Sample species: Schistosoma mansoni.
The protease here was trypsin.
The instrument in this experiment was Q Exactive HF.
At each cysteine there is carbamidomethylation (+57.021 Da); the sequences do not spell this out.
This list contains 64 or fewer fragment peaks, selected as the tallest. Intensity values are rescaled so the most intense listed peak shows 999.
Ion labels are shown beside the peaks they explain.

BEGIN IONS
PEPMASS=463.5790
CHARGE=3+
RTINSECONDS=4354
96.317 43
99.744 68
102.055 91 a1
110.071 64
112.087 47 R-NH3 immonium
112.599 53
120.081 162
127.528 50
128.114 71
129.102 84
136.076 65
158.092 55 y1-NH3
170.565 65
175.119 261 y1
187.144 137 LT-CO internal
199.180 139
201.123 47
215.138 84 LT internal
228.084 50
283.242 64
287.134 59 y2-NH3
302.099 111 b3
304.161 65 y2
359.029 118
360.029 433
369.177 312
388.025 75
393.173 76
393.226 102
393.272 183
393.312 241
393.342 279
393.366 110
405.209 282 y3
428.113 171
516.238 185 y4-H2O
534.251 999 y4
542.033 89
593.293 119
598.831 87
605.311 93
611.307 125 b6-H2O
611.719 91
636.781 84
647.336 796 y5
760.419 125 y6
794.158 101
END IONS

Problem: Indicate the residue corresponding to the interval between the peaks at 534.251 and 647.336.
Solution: The residue matching the gap of 113.085 is leucine or isoleucine (L/I), residue mass 113.084.

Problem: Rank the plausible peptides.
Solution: EGDILTLLETER (99%)

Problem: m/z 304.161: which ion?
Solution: The ion y2 accounts for m/z 304.161: the last 2 residues (ER), charge 1+.